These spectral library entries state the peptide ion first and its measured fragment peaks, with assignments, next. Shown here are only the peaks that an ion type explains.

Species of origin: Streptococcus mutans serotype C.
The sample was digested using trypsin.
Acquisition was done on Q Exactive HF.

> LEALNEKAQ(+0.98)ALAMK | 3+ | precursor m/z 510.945
129.102 999 y1-H2O
130.087 246 y1-NH3
147.113 460 y1
215.139 742 a2
243.135 263 b2
278.153 209 y2
314.173 79 b3
533.312 73 y5
552.789 85 y10^2
644.847 160 y12^2
645.352 236 y12^2 iso1
733.393 344 y7
861.478 91 y8
990.515 81 y9
1104.569 72 y10
Chance of being right: 0.98

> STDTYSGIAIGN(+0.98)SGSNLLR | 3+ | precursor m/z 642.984
136.075 220 imm(Y)
143.118 40 int. GI-CO
157.133 124 int. IA-CO
161.092 58 a2
171.076 50 b2-H2O
171.112 41 int. GI
175.118 118 y1
185.128 46 int. IA
189.087 77 b2
217.081 43 int. TD
258.144 41 int. SGI
288.201 74 y2
329.181 38 int. SGIA
387.151 38 b4-H2O
401.286 70 y3
405.162 40 b4
515.334 60 y4
550.213 41 b5-H2O
659.383 285 y6
694.264 72 b7-H2O
712.272 57 b7
746.414 400 y7
807.347 60 b8-H2O
825.355 52 b8
844.414 51 y8-NH3
861.441 288 y8
878.382 54 b9-H2O
900.453 123 y9-H2O
918.462 999 y9
1031.545 123 y10
1102.574 84 y11
Chance of being right: 0.99

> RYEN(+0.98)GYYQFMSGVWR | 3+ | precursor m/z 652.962
136.076 999 imm(Y)
159.091 60 imm(W)
175.119 94 y1
265.118 56 int. YE-CO
292.128 68 int. YQ
293.113 52 int. YE
344.172 91 y2-NH3
361.197 45 y2
517.288 164 y4
564.242 135 b4
604.320 430 y5
621.261 189 b5
735.359 355 y6
756.329 198 a6
784.325 545 b6
882.427 387 y7
919.392 125 a7
947.383 173 b7
993.463 75 y8-NH3
1010.484 102 y8
1047.457 75 a8
1075.446 222 b8
1222.509 63 b9
Chance of being right: 0.95